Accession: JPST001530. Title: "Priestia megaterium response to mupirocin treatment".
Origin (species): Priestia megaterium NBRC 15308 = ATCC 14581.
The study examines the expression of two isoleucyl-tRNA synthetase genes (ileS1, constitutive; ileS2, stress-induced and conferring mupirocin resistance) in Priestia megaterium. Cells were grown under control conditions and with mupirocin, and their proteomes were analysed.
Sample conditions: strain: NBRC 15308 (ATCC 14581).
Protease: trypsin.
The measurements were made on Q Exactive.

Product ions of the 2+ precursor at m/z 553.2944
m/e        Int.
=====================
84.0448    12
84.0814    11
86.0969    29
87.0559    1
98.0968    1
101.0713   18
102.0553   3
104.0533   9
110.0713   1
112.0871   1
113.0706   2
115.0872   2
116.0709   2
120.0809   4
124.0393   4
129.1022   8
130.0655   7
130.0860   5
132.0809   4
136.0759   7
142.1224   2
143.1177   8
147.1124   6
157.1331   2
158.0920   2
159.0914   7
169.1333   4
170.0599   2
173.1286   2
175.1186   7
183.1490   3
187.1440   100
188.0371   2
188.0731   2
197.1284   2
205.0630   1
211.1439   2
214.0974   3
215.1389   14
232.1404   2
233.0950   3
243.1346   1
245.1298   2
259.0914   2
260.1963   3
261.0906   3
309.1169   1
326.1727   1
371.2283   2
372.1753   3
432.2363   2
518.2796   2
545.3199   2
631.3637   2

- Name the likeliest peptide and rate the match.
  TLMEIEEIK
Estimated probability: 0.99

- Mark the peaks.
  187.1440 = a2, 86.0969 = imm(L/I), 215.1389 = b2, 84.0448 = imm(E-H2O), 84.0814 = imm(K-NH3), 104.0533 = imm(M), 129.1022 = y1-H2O, 147.1124 = y1, 130.0860 = y1-NH3, 260.1963 = y2, 261.0906 = internal ME, 233.0950 = internal ME-CO, 372.1753 = internal EIE, 102.0553 = imm(E), 197.1284 = b2-H2O, 259.0914 = internal EE, 371.2283 = y3-H2O, 631.3637 = y5, 518.2796 = y4, 245.1298 = internal LM, 243.1346 = internal EI

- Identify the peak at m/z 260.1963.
  That peak, m/z 260.1963, is y2: the last 2 residues (IK), charge 1+.